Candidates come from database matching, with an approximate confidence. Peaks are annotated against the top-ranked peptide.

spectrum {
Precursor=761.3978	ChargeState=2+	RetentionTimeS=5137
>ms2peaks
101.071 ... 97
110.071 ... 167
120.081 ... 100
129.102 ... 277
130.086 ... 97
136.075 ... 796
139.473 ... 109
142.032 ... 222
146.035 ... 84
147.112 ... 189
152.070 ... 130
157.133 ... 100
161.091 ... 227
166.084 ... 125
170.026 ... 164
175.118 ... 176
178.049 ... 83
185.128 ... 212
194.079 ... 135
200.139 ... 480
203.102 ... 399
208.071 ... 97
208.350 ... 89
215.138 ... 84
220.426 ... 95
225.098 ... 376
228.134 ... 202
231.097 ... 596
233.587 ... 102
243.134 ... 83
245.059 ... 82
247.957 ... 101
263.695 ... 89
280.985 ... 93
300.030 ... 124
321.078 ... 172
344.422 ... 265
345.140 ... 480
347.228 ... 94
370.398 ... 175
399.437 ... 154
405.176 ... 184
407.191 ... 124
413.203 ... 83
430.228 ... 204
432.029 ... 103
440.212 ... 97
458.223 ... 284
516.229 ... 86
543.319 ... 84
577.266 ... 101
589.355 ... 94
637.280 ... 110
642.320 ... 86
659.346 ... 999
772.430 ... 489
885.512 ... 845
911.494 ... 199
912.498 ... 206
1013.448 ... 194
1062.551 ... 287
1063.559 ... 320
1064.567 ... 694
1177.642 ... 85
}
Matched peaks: -
Interpretation: no confident match
Observed mass: 1520.781 Da

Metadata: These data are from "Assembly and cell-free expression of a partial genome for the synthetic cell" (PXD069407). Sample conditions: material: cell-free expression reaction (PURE system); time: 16 h at 37 °C; extract: tryptic digest. The proteins had been digested by trypsin. The spectra were recorded on Q Exactive.